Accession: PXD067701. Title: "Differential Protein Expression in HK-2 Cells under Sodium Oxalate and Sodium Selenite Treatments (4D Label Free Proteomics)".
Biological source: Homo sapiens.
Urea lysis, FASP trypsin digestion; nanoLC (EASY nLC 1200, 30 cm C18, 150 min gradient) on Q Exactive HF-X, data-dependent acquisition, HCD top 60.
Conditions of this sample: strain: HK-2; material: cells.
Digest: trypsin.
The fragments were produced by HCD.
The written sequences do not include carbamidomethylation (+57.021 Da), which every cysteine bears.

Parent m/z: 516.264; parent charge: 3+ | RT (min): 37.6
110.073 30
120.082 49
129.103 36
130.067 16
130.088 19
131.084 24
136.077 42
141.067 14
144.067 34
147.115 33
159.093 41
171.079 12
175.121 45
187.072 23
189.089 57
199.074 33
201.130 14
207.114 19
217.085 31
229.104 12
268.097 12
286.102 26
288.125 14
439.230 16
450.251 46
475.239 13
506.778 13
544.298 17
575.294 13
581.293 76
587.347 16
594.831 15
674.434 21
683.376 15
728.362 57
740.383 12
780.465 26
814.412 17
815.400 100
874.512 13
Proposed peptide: DGWTPLHAAAHWGK - very likely
Elemental formula: C72H99N21O18; Theoretical neutral mass: 1545.7477 Da; Intensity explained: 28%; Bond coverage: 6 of 13; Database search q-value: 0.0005; Protein: Protein phosphatase 1 regulatory subunit 12A (PPP1R12A, O14974); Neutral mass: 1545.770 Da
Assigned peaks: y5-NH3 at 581.29, Imm-W at 159.09, y1-H2O at 129.10, y1 at 147.12, Imm-H at 110.07, y1-NH3 at 130.09, y10^2 at 544.30, y8^2 at 439.23, y11^2 at 594.83, b9^2 at 475.24, y7 at 740.38